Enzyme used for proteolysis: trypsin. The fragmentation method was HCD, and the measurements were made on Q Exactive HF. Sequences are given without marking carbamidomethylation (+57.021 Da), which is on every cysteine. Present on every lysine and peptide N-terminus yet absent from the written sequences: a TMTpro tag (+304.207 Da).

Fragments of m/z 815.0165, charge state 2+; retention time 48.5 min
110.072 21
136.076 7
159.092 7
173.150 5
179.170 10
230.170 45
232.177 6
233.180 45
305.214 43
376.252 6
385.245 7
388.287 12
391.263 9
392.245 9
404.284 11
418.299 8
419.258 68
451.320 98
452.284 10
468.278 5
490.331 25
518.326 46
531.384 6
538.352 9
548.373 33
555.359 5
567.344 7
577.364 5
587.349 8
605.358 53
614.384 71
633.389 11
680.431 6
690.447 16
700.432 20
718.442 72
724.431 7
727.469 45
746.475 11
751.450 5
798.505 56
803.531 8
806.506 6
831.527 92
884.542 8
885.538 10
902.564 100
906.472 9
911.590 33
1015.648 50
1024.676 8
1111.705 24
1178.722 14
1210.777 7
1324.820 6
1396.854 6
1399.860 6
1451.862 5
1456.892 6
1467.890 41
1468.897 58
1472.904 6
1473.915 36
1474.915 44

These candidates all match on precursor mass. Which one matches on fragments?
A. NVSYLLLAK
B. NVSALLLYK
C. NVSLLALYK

(C)

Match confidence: 99%
What each peak is:
136.076  imm Y
305.214  intact tag
385.245  int(SLLA)
391.263  a1
419.258  b1
451.320  y1
490.331  a2
518.326  b2
577.364  a3
587.349  b3-H2O
605.358  b3
614.384  y2
690.447  a4
700.432  b4-H2O
718.442  b4
727.469  y3
798.505  y4
803.531  a5
806.506  precursor-NH3++
831.527  b5
885.538  b6-NH3
902.564  b6
911.590  y5
1015.648  b7
1024.676  y6
1111.705  y7
1178.722  b8
1210.777  y8